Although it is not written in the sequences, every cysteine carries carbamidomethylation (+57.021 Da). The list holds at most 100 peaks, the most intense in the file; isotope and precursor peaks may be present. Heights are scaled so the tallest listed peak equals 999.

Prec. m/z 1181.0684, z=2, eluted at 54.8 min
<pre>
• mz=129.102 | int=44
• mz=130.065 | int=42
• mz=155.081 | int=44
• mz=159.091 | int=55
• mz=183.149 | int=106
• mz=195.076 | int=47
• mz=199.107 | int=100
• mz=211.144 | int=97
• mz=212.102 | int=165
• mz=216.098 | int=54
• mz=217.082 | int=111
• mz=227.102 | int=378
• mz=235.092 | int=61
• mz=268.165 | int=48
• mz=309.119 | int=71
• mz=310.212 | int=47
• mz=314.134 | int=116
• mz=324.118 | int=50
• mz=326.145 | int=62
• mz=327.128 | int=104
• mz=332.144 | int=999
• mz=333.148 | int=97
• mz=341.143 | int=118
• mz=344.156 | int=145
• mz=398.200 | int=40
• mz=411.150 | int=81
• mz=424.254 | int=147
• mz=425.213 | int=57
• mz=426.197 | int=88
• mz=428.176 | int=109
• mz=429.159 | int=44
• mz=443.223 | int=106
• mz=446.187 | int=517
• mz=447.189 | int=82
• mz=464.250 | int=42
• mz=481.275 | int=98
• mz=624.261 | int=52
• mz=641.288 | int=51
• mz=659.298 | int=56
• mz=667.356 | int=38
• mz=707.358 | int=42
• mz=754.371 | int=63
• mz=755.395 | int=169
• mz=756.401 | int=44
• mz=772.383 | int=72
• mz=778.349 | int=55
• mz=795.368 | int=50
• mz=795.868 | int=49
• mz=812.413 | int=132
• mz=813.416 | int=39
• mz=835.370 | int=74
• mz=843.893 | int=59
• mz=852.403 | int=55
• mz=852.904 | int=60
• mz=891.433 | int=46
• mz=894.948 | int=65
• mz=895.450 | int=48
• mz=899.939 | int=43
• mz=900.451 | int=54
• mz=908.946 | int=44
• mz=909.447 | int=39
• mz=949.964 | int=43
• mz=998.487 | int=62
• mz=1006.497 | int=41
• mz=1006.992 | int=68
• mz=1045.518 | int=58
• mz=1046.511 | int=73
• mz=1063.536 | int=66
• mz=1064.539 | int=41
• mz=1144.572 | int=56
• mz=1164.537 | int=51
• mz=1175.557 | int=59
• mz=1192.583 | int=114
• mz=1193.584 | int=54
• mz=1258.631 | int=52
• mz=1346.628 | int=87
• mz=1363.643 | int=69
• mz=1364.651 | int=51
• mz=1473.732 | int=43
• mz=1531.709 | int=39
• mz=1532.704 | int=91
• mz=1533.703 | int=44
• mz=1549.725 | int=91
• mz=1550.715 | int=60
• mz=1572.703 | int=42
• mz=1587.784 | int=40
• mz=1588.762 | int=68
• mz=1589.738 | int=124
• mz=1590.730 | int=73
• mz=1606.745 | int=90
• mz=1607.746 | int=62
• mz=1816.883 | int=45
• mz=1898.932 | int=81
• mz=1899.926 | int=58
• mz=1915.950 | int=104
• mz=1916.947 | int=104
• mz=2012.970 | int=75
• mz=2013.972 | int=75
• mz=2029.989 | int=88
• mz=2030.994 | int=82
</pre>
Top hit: QSQVSELKYEGNWGPLVNPES
Probability correct: 99%
Elemental formula: C104H157N27O36
Cleavages seen: 15 of 20
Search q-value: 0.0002
Neutral mass: 2360.122 Da
Order not shown by the fragments: Q1-S2, S5-E6, K8-Y9, G11-N12, E20-S21
Interpreted peaks: 155.081 int GP | 159.091 Imm-W | 183.149 int PL-CO | 199.107 int PE-CO | 211.144 int PL | 212.102 int NP | 216.098 b2 | 217.082 y2-H2O | 227.102 int PE | 235.092 y2 | 268.165 int GPL | 310.212 int PLV | 314.134 y3-H2O | 326.145 b3-H2O | 327.128 b3-NH3 | 332.144 y3 | 333.148 y3 13C | 341.143 int NPE | 344.156 b3 | 424.254 int PLVN | 425.213 b4-H2O | 426.197 b4-NH3 | 428.176 y4-H2O | 429.159 y4-NH3 | 443.223 b4 | 446.187 y4 | 447.189 y4 13C | 641.288 b6-H2O | 659.298 b6 | 754.371 b7-H2O | 755.395 y7 | 756.401 y7 13C | 772.383 b7 | 812.413 y8 | 813.416 y8 13C | 843.893 b15-NH3 2+ | 852.403 b15 2+ | 852.904 b15 2+ 13C | 899.939 b16-H2O 2+ | 908.946 b16 2+ | 909.447 b16 2+ 13C | 949.964 b17-NH3 2+ | 998.487 y9 | 1006.497 b18-H2O 2+ | 1006.992 b18-NH3 2+ | 1046.511 b9-NH3 | 1063.536 b9 | 1064.539 b9 13C | 1175.557 b10-NH3 | 1192.583 b10 | 1193.584 b10 13C | 1346.628 b12-NH3 | 1363.643 b12 | 1364.651 b12 13C | 1531.709 b13-H2O | 1532.704 b13-NH3 | 1533.703 b13-NH3 13C | 1549.725 b13 | 1606.745 b14 | 1607.746 b14 13C | 1816.883 b16 | 1898.932 b17-NH3 | 1899.926 b17-NH3 13C | 1915.950 b17 | 1916.947 b17 13C | 2012.970 b18-NH3 | 2013.972 b18-NH3 13C | 2029.989 b18 | 2030.994 b18 13C

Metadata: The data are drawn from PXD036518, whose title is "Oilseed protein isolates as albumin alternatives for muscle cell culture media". Sample details: organism: Glycine max; material: soybean protein isolate; extract: alkaline extraction, acid precipitation, soluble at pH 7.2, ultrafiltration 3 kDa. Protein digestion was performed with trypsin. The peptide ions were fragmented by HCD; the mass spectrometer was Orbitrap Exploris 480.